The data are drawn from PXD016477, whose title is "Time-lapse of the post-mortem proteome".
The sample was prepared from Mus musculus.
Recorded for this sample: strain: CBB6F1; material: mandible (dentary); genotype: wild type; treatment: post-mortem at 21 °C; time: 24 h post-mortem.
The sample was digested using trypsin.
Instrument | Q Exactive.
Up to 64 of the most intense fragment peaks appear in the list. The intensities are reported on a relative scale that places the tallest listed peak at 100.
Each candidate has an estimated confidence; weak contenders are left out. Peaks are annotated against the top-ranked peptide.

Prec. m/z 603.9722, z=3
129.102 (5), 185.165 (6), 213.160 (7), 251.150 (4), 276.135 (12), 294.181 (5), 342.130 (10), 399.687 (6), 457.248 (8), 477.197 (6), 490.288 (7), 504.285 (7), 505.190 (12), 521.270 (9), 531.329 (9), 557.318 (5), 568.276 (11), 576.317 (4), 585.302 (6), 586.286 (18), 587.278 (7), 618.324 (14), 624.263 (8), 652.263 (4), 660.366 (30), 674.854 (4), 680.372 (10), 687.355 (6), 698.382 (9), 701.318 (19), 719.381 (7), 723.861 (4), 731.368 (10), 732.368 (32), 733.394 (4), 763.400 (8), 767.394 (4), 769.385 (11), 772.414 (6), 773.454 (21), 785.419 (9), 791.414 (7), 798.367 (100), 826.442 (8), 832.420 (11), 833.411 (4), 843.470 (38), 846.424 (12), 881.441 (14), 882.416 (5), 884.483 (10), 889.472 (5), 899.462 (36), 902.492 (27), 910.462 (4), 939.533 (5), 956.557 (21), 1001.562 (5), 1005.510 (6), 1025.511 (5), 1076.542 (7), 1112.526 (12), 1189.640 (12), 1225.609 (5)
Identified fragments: 294.18 [y2 +FK]; 457.25 [y3 +Y]; 586.29 [y4 +E]; 701.32 [y5 +D]; 798.37 [y6 +P]; 399.69 [y6++]; 1025.51 [y8 +NI]; 1112.53 [y9 +S]; 1225.61 [y10 +I]; 791.41 [y13++ +NNK]; 585.30 [b5]; 698.38 [b6 +I]; 785.42 [b7 +S]; 899.46 [b8 +N]; 129.10 [y1-H2O]; 568.28 [b5-NH3]; 680.37 [b6-H2O]; 767.39 [b7-H2O]; 881.44 [b8-H2O]; 342.13 [int(PDE)]; 652.26 [int(PDEYF)]
Top candidate: LDNNKISNIPDEYFK (0.99)
Calculated monoisotopic mass: 1808.8945 Da
Error: +0.2 ppm
Matched intensity: 41%
Protein: Lumican (Lum, P51885)
Organism: Mus musculus
Precursor neutral mass: 1808.895 Da